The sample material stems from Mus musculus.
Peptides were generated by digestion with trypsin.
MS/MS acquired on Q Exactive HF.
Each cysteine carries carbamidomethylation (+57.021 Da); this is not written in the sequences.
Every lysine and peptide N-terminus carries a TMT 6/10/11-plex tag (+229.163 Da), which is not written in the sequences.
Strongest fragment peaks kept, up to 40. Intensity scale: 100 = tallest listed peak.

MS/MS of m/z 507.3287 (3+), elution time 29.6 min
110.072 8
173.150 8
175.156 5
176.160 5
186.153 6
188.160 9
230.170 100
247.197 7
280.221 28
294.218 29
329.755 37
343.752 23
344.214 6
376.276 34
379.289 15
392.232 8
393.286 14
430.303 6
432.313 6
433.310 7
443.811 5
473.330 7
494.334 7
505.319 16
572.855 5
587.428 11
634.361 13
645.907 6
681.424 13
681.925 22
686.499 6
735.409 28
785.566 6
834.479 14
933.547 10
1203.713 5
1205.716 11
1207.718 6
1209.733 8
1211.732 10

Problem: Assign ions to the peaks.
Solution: 376.276 y1 | 505.319 y2 | 634.361 y3 | 735.409 y4 | 834.479 y5 | 933.547 y6 | 587.428 b1 | 294.218 b1²⁺ | 686.499 b2 | 343.752 b2²⁺ | 785.566 b3 | 393.286 b3²⁺ | 443.811 b4²⁺ | 572.855 b6²⁺ | 230.170 tag ion

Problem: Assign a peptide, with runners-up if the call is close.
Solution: KVVTEEK
Confidence in the match: 99%